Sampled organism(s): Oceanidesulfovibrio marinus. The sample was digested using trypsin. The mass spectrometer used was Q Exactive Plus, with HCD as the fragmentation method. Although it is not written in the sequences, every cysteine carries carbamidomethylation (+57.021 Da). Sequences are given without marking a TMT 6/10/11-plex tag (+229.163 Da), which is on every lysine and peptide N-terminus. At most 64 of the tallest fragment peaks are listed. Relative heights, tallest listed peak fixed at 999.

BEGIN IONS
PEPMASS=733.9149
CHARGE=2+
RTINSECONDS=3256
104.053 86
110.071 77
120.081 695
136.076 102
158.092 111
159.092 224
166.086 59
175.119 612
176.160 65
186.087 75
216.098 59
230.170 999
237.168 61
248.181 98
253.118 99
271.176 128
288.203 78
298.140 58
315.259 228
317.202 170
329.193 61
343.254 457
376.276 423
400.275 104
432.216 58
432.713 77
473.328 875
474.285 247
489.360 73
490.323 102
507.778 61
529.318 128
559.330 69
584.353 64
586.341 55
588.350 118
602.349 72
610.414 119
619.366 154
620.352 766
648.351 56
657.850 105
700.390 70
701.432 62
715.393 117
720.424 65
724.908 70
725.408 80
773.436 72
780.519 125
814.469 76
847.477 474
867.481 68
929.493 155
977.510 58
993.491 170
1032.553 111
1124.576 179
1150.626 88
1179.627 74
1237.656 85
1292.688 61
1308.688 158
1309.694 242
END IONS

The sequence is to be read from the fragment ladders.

With a charge of 2+, the precursor at m/z 733.9149 amounts to 1465.815 Da as a neutral molecule.

y series read C-terminus first; origin at water plus a proton (19.018):
y1 175.119: +156.101 = R
y2 288.203: +113.084 = L/I
y 620.352: +332.149 = an unread stretch
y 977.510: +357.158 = an unread stretch
y 1124.576: +147.066 = F
Taking the last y ion from MH+ leaves 342.25 = L/I with the terminal +229.16

b ladder from the N-terminus, baseline proton = 1.007:
b1 343.254: +342.247 = L/I with the terminal +229.16
b2 490.323: +147.069 = F
b3 619.366: +129.043 = E
b5 847.477: +228.111 = possibly D + L/I, or E + V, or M + P
b7 1032.553: +185.076 = possibly A + N, or G + Q
b8 1179.627: +147.074 = F
From the final b ion to the whole peptide (MH+ minus water): 269.18 = possibly L/I + R

From these steps alone: LFE[gap 228.111][gap 185.076]FLR. L = Leu or Ile.

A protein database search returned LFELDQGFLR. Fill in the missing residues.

LD weighs 228.111, for the gap of 228.111.
QG weighs 185.080, for the gap of 185.076.
The whole peptide comes to 1465.813 Da, against 1465.815 measured.

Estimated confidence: 99%
Fragment matches:
| m/z | ion |
|---|---|
| 230.17 | intact tag |
| 620.35 | y5 |
| 120.08 | imm F |
| 175.12 | y1 |
| 847.48 | b5 |
| 343.25 | b1 |
| 474.29 | y4-H2O |
| 315.26 | a1 |
| 1124.58 | y9 |
| 619.37 | b3 |
| 271.18 | y2-NH3 |
| 158.09 | y1-NH3 |
| 1032.55 | b7 |
| 490.32 | b2 |
| 725.41 | parent-NH3++ |
| 288.20 | y2 |
| 186.09 | int(QG) |
| 1179.63 | b8 |
| 724.91 | parent-H2O++ |
| 977.51 | y8 |